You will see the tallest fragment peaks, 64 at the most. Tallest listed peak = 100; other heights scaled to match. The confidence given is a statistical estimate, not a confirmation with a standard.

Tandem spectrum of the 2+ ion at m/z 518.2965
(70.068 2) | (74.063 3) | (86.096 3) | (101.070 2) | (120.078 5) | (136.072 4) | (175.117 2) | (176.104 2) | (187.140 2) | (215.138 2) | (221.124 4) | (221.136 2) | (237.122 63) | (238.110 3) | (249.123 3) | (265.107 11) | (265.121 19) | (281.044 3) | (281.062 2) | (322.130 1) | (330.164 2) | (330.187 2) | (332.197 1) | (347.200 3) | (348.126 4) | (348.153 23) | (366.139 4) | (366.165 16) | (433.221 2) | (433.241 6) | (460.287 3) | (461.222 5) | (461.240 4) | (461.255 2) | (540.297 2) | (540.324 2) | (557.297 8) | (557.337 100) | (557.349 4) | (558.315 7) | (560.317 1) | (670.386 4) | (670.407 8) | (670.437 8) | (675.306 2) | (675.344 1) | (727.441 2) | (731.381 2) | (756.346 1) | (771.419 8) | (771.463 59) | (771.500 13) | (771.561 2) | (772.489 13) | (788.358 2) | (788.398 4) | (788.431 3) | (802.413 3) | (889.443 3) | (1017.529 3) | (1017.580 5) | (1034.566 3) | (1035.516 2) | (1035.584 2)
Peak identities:
- 70.068: imm(P)
- 74.063: a1
- 86.096: imm(L/I)
- 175.117: y1
- 187.140: internal-TL-28
- 215.138: internal-TL
- 237.122: a2
- 265.121: b2
- 330.187: y3-17
- 347.200: y3
- 348.153: b3-18
- 366.165: b3
- 460.287: y4
- 461.240: b4-18
- 540.324: y5-17
- 557.337: y5
- 670.437: y6
- 771.463: y7
- 1035.584: p
First choice: TYTLPITAR (high, 99%)
PTMs: none
Molecular formula: C47H78N12O14
Calculated mass: 1034.5760 Da
Matched intensity: 65%
Bond coverage: 6 of 8
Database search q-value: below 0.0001
Protein match: DNA-directed RNA polymerase subunit beta' (rpoC, A5VLL3)
Species: Limosilactobacillus reuteri
Precursor neutral mass: 1034.578 Da
Residues the ladder does not order: T1-Y2, T7-A8

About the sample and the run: Experimental condition: organism: Lactobacillus reuteri; strain: ATCC 23272; material: cell pellet; time: 60 h growth; medium: MRS broth, anaerobic. Digestion: trypsin. Data acquired on TripleTOF 5600.